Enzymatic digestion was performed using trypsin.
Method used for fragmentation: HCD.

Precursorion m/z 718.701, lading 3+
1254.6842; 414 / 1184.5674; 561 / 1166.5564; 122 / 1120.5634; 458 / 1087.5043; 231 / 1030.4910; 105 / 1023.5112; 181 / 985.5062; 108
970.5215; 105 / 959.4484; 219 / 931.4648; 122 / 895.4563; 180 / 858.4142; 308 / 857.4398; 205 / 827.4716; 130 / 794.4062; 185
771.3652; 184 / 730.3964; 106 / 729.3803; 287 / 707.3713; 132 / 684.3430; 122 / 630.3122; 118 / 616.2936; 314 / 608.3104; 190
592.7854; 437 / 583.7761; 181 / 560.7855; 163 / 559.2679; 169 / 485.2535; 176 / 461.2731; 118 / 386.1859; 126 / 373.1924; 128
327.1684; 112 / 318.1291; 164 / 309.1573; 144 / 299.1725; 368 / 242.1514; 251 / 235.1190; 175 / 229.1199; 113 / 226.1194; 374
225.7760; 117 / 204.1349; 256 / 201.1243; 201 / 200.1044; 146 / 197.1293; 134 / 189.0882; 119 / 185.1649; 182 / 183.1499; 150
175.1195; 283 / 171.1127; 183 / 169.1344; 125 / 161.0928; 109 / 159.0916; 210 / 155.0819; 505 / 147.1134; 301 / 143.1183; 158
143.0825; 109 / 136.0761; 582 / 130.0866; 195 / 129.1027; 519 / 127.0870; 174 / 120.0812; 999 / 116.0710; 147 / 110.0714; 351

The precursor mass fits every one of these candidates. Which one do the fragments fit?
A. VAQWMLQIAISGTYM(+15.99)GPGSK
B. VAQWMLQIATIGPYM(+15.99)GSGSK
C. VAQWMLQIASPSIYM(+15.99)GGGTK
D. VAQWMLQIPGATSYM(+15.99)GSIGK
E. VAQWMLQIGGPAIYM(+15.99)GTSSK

D, peptide VAQWMLQIPGATSYM(+15.99)GSIGK. The counts of b and y ions that match are 10 for A, 10 for B, 10 for C, 19 for D and 11 for E.

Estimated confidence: very likely, 90%
Peak identities: 136.0761 imm Y; 1184.5674 y12; 129.1027 y1-H2O; 155.0819 internal PG; 1120.5634 y12-CH4SO; 592.7854 y12^2; 226.1194 internal PGA; 299.1725 b3; 616.2936 b5; 858.4142 y8; 147.1134 y1; 729.3803 b6; 204.1349 y2; 242.1514 internal LQ; 1087.5043 y11; 959.4484 y9; 159.0916 imm W; 857.4398 b7; 201.1243 internal SI; 130.0866 y1-NH3; 608.3104 y6; 794.4062 y8-CH4SO; 771.3652 y7; 171.1127 b2; 1023.5112 y11-CH4SO; 583.7761 y12-H2O^2; 895.4563 y9-CH4SO; 485.2535 b4; 127.0870 internal PG-CO; 559.2679 internal QWML; 318.1291 internal WM; 560.7855 y12-CH4SO^2; 143.1183 a2; 200.1044 internal AQ; 707.3713 y7-CH4SO; 373.1924 internal MLQ; 386.1859 y7^2; 1166.5564 y12-H2O; 189.0882 internal TS; 461.2731 y5; 327.1684 internal PGAT; 161.0928 internal TS-CO; 970.5215 b8; 1030.4910 y10